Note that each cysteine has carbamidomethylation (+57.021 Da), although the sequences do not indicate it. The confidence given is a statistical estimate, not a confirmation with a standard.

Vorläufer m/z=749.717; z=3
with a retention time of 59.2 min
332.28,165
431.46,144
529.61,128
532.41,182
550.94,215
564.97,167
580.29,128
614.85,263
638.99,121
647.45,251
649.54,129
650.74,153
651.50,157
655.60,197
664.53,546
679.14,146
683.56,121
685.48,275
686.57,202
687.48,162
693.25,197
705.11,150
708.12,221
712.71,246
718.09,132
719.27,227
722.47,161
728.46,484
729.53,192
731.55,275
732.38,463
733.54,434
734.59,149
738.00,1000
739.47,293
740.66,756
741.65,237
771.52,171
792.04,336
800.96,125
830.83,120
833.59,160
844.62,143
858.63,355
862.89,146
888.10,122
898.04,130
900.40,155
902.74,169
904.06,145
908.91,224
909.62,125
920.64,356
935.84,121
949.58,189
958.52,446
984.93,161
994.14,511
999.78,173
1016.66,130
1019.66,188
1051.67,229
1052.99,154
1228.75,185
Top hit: TKEQANAVSEAVVSSVN[Deamidated]TVANK, probability 90%
Formula: C93H159N27O37
Bonds covered: 8 of 21
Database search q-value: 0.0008
Protein's organism: Mus musculus
Order not shown by the fragments: T1-V12, S15-V16, N21-K22
Ions assigned:
332.28  y_3
431.46  y_4
532.41  y_5
614.85  b_12++
647.45  y_6
664.53  b_13++
708.12  b_14++
792.04  b_16-H2O++
800.96  b_16++
833.59  y_8
858.63  b_17++
908.91  b_18++
920.64  y_9
949.58  b_19-H2O++
958.52  b_19++
994.14  b_20++
1019.66  y_10
1228.75  b_12

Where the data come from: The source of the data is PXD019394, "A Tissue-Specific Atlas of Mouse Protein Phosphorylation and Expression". The sample material stems from Mus musculus. Recorded for this sample: run type: fraction series; material: brain; extract: whole proteome, in-gel tryptic digest; fraction: 12. Digestion protease: trypsin. The spectra come from LTQ Orbitrap, and fragmentation was by CID. Fragment m/z values are accurate only to about 0.5.